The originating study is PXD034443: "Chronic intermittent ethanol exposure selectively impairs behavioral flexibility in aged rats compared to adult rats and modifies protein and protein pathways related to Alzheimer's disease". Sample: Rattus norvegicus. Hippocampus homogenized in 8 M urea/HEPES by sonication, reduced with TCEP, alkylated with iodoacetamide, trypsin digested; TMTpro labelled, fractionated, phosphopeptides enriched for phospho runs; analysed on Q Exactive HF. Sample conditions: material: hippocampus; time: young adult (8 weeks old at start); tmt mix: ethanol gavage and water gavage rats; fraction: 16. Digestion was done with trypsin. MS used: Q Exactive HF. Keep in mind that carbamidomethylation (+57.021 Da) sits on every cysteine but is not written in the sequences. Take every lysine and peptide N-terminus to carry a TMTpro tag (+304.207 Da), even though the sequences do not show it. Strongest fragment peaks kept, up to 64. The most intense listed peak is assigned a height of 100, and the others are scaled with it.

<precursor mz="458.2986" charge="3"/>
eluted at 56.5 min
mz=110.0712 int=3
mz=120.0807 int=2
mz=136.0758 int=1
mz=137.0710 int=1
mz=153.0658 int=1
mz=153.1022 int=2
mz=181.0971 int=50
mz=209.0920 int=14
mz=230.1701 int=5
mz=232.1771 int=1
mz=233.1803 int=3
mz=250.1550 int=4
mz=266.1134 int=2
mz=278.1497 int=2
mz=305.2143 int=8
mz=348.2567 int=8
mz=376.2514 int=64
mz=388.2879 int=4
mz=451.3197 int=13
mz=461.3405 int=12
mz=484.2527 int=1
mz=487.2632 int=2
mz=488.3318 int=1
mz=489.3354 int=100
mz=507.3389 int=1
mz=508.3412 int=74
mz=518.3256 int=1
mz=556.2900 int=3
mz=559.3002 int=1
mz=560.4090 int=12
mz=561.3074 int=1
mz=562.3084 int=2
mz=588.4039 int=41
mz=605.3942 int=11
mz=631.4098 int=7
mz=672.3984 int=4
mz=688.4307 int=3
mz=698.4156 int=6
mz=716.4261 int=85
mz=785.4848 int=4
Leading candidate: ALVPT[-18.0106]PGK - highly likely
Modified residues: dehydration on T5
Molecular formula: C52[13C]14H111N11[15N]4O15
Mass error: +0.3 ppm
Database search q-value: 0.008
Observed mass: 1371.874 Da
Fragment matches: 451.3197 y1, 508.3412 y2, 605.3942 y3, 688.4307 y4, 785.4848 y5, 376.2514 b1, 489.3354 b2, 588.4039 b3, 348.2567 a1, 461.3405 a2, 560.4090 a3, 153.1022 internal PT[-18.0106]-CO, 181.0971 internal PT[-18.0106], 278.1497 internal PT[-18.0106]P, 305.2143 intact tag